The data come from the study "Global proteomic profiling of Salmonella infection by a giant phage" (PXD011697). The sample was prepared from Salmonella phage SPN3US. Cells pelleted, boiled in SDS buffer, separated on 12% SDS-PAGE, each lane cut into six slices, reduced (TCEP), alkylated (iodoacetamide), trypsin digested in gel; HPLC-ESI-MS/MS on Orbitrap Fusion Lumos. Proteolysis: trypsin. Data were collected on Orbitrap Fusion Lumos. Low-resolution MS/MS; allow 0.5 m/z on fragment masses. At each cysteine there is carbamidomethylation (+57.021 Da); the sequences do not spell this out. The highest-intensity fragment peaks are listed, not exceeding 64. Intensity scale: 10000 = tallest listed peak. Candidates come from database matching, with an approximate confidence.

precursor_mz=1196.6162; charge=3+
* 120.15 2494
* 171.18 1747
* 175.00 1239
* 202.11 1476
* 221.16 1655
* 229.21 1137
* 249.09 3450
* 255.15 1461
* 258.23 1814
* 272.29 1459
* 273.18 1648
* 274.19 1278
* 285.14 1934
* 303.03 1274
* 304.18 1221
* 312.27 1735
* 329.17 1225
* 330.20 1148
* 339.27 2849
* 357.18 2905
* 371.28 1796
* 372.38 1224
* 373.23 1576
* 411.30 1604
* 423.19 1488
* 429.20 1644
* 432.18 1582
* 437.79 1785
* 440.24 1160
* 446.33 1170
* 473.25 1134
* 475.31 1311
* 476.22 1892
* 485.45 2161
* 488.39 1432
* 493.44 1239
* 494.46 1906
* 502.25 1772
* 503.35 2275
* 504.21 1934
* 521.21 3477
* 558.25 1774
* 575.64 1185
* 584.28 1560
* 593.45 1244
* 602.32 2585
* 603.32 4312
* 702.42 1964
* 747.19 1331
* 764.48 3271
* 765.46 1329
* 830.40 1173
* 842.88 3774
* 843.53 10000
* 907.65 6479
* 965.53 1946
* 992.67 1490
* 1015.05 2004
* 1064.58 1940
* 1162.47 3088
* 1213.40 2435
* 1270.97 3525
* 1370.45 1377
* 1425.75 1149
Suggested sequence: FTNSAVVETVDTPVVVDEPRPVEN(deam)VEQPVPAPR - 85% or FTNSAVVETVDTPVVVDEPRPVENVEQ(deam)PVPAPR - 5%
PTMs: deamidation on N24
Molecular formula: C158H251N41O54
Error: +3.1 ppm
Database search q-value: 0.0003
Measured neutral mass: 3586.827 Da
Order not fixed by the main ion series: F1-T2, N3-A5, V6-V10, P13-V14, P19-N24, V25-E26, Q27-V29, P30-A31
Interpreted peaks (top candidate):
* 120.15 2494 imm F
* 171.18 1747 ?
* 175.00 1239 y1+
* 202.11 1476 ?
* 221.16 1655 ?
* 229.21 1137 ?
* 249.09 3450 b2+
* 255.15 1461 y2-NH3+
* 258.23 1814 ?
* 272.29 1459 y2+
* 273.18 1648 ?
* 274.19 1278 ?
* 285.14 1934 ?
* 303.03 1274 ?
* 304.18 1221 ?
* 312.27 1735 ?
* 329.17 1225 ?
* 330.20 1148 ?
* 339.27 2849 ?
* 357.18 2905 ?
* 371.28 1796 ?
* 372.38 1224 ?
* 373.23 1576 ?
* 411.30 1604 ?
* 423.19 1488 y4-NH3+
* 429.20 1644 ?
* 432.18 1582 b4-H2O+
* 437.79 1785 ?
* 440.24 1160 y4+
* 446.33 1170 ?
* 473.25 1134 ?
* 475.31 1311 ?
* 476.22 1892 ?
* 485.45 2161 ?
* 488.39 1432 ?
* 493.44 1239 ?
* 494.46 1906 ?
* 502.25 1772 ?
* 503.35 2275 ?
* 504.21 1934 ?
* 521.21 3477 b5+
* 558.25 1774 ?
* 575.64 1185 ?
* 584.28 1560 ?
* 593.45 1244 ?
* 602.32 2585 b6-H2O+
* 603.32 4312 b6-NH3+
* 702.42 1964 b7-NH3+
* 747.19 1331 ?
* 764.48 3271 y7+
* 765.46 1329 y7+ M+1
* 830.40 1173 b8-H2O+ or b16++
* 842.88 3774 ?
* 843.53 10000 y15++
* 907.65 6479 y16++
* 965.53 1946 y17++
* 992.67 1490 y9+
* 1015.05 2004 y18++
* 1064.58 1940 y19++
* 1162.47 3088 y21++
* 1213.40 2435 y22++
* 1270.97 3525 y23++
* 1370.45 1377 ?
* 1425.75 1149 ?